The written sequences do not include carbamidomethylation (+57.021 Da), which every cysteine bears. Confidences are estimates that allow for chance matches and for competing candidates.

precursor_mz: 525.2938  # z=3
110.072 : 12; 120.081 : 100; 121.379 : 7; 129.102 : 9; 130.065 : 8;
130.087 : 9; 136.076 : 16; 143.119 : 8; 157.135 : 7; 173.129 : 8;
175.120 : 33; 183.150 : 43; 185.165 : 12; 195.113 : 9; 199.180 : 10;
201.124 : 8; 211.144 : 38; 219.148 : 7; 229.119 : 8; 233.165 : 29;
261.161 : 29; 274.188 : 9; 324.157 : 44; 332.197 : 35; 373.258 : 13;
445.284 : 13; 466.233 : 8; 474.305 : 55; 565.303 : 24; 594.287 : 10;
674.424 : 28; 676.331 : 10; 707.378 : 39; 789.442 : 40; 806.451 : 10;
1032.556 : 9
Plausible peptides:
- FLALPPEVLQTSMK	high
Mods: none
Elemental formula: C73H120N16O20S
Calculated monoisotopic mass: 1572.8586 Da
Explained intensity: 63%
Bond coverage: 8 of 13
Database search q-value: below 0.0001
Species: Paracoccus denitrificans
Precursor neutral mass: 1572.860 Da
Peak identities: {"F immonium": 120.081, "PPE internal": 324.157, "LP-CO internal": 183.150, "y6": 707.378, "LP internal": 211.144, "b3": 332.197, "a2": 233.165, "b2": 261.161, "y10++": 565.303, "b4": 445.284, "y5": 594.287, "y7": 806.451, "y1-NH3": 130.087, "y9": 1032.556, "PP internal": 195.113, "y1-H2O": 129.102, "y4": 466.233, "EV-CO internal": 201.124, "EV internal": 229.119}

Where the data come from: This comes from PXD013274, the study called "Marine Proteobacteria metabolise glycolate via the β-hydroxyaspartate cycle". The sample was sourced from Paracoccus denitrificans PD1222. Sample conditions: strain: PD1222; material: cells; time: mid-exponential phase; extract: SDS lysate, tryptic peptides (SP3). Digest: trypsin. The mass spectrometer was Q Exactive.